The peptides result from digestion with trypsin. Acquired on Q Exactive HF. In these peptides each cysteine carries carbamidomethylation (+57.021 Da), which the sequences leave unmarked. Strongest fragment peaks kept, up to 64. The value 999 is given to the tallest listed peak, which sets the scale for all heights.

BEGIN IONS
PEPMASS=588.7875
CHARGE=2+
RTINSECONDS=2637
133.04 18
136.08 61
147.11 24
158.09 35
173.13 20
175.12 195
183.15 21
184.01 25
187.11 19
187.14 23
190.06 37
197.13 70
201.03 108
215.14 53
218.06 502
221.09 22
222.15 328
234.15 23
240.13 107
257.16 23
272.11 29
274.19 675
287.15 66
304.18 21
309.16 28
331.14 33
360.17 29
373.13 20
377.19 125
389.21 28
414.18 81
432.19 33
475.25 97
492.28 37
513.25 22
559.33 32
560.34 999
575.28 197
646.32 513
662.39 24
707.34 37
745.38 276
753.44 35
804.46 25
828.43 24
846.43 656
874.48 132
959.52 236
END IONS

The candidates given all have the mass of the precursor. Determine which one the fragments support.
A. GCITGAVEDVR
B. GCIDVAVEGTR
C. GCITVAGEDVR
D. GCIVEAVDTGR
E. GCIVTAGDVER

Option C, GCITVAGEDVR.

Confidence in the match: 0.99
Assignments: y1 +R (175.12) | y2 +V (274.19) | y3 +D (389.21) | y5 +GE (575.28) | y6 +A (646.32) | y7 +V (745.38) | y8 +T (846.43) | y9 +I (959.52) | b2 +GC (218.06) | b3 +I (331.14) | b4 +T (432.19) | y1-NH3 (158.09) | y2-NH3 (257.16) | y8-H2O (828.43) | b4-H2O (414.18) | b5-H2O (513.25) | a2 (190.06) | internal-IT-CO (187.14) | internal-IT-H2O (197.13) | internal-IT (215.14) | internal-AGED (373.13) | immonium C(cam) (133.04)